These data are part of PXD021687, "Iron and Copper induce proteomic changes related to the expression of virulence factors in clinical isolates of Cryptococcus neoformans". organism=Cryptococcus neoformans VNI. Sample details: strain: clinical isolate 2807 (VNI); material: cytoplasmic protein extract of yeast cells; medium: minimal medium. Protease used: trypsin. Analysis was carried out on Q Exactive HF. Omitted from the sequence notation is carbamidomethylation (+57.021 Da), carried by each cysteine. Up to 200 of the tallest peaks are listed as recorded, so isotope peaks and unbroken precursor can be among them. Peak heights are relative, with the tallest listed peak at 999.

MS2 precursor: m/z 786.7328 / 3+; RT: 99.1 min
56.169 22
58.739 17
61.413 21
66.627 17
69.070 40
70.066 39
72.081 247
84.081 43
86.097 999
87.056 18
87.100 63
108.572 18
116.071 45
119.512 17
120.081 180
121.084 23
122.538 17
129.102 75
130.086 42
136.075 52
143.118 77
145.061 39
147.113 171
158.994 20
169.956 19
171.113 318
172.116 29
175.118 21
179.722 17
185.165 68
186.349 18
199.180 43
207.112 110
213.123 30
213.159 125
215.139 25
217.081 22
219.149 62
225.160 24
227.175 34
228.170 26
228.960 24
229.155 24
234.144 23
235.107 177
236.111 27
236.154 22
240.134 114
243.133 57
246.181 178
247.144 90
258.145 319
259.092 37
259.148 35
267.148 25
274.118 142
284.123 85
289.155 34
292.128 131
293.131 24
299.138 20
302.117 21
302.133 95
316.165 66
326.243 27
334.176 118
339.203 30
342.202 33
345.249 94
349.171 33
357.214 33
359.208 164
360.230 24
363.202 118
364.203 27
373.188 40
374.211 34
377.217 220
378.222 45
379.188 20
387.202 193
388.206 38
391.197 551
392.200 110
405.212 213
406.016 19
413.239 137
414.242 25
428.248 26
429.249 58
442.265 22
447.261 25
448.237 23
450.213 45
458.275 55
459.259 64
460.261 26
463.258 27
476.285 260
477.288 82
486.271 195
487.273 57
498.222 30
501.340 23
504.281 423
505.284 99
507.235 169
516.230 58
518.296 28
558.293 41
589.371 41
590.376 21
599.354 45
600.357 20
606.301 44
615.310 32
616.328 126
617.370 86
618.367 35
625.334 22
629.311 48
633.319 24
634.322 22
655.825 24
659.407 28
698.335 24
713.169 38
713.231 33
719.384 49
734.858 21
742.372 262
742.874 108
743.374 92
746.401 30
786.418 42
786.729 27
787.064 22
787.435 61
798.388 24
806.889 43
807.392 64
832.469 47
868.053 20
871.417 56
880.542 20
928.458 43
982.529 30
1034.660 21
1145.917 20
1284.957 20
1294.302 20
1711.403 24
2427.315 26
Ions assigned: 70.066 imm P, 72.081 imm V, 84.081 imm K-17, 86.097 imm L/I, 87.100 imm L/I isotope, 120.081 imm F, 121.084 imm F isotope, 129.102 y_1-18, 130.086 y_1-17, 143.118 a_2, 145.061 internal GS, 147.113 y_1, 171.113 b_2, 172.116 b_2 isotope, 185.165 internal VL-28, 207.112 internal SF-28, 213.159 internal VL, 215.139 internal LE-28, 217.081 internal ES, 219.149 internal FV-28, 228.170 y_2-18, 229.155 y_2-17, 235.107 internal SF, 236.111 internal SF isotope, 240.134 b_3-18, 243.133 internal LE, 246.181 y_2, 247.144 internal FV, 258.145 b_3, 259.092 internal EE, 259.148 b_3 isotope, 274.118 internal GSF-18, 292.128 internal GSF, 293.131 internal GSF isotope, 316.165 internal SFV-18, 334.176 internal SFV, 342.202 internal VLE, 345.249 y_3, 360.230 internal FVL, 377.217 a_4, 378.222 a_4 isotope, 387.202 b_4-18, 388.206 b_4-18 isotope, 391.197 internal GSFV, 392.200 internal GSFV isotope, 405.212 b_4, 447.261 internal SFVL, 463.258 y_9(2+), 476.285 a_5, 477.288 a_5 isotope, 486.271 b_5-18, 487.273 b_5-18 isotope, 501.340 y_5, 504.281 b_5, 505.284 b_5 isotope, 589.371 a_6, 590.376 a_6 isotope, 599.354 b_6-18, 600.357 b_6-18 isotope, 617.370 b_6, 618.367 b_6 isotope, 659.407 y_7, 742.372 y_14(2+), 742.874 y_14(2+) isotope, 743.374 y_14(2+) 2nd isotope, 746.401 b_7, 786.729 p(3+), 787.064 p(3+) isotope, 806.889 y_15(2+), 807.392 y_15(2+) isotope, 871.417 y_16(2+), 982.529 y_10
Rank 1: IGSFVLEEPMCLGHESAGVVVK (confident, 99%)
Mods: only the fixed ones; Elemental formula: C104H168N26O32S2; Error: +0.3 ppm; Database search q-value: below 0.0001; Observed mass: 2357.177 Da